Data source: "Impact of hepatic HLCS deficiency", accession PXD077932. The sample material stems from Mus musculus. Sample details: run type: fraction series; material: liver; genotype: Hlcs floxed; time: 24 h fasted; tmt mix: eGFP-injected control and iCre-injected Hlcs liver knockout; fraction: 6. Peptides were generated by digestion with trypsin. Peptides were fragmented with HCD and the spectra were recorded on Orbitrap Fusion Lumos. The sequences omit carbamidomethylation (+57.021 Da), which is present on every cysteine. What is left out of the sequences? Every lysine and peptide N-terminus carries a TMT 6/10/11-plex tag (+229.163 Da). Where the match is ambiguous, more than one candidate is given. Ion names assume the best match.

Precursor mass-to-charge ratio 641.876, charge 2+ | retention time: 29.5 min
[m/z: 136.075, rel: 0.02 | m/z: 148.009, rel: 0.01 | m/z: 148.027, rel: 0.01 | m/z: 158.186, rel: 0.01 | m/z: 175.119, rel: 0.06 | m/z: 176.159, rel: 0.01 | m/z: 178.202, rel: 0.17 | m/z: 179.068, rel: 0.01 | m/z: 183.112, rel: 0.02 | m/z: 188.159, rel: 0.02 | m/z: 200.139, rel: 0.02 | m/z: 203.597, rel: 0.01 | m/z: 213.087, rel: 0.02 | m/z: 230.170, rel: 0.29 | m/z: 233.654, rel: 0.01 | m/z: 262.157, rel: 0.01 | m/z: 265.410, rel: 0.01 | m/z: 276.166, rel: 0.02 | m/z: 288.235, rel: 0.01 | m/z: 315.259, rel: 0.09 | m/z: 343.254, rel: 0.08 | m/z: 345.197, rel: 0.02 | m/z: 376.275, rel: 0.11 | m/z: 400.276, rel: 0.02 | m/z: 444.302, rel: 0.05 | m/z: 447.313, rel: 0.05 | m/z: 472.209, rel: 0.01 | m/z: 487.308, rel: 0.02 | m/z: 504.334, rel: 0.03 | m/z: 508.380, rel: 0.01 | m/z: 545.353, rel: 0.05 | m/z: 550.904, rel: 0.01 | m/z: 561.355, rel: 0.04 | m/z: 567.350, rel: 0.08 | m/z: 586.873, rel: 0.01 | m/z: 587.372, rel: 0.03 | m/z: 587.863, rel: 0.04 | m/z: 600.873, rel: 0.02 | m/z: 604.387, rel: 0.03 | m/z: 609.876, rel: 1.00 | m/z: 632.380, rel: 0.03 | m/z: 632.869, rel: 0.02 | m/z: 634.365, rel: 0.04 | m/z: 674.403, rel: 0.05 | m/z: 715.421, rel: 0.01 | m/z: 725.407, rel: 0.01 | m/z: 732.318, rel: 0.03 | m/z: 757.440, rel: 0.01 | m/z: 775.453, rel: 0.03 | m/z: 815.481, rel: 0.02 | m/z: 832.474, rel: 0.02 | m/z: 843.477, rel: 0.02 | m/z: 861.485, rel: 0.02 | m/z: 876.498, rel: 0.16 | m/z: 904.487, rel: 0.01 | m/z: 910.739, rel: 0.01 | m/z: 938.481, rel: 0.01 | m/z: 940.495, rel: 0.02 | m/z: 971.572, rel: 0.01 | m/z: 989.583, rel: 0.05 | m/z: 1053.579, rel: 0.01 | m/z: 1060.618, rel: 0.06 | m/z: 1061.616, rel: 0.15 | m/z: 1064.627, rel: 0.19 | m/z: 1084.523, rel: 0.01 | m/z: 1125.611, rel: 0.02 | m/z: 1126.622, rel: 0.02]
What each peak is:
376.275,y1
504.334,y2
940.495,y6
343.254,b1
444.302,b2
545.353,b3
632.380,b4
487.308,y2-17
587.372,y3-64
674.403,y4-64
775.453,y5-64
876.498,y6-64
715.421,b5-64
843.477,b6-64
315.259,a1
604.387,a4
609.876,prec-64^2
632.869,prec-18^2
230.170,intact tag
Leading candidate: ITTSM[Oxidation]QK (confidence 90%)
Mods: oxidation on M5; Elemental formula: C49[13C]8H101N11[15N]2O17S; Backbone bonds with an ion: 6 of 6; Order not shown by the fragments: none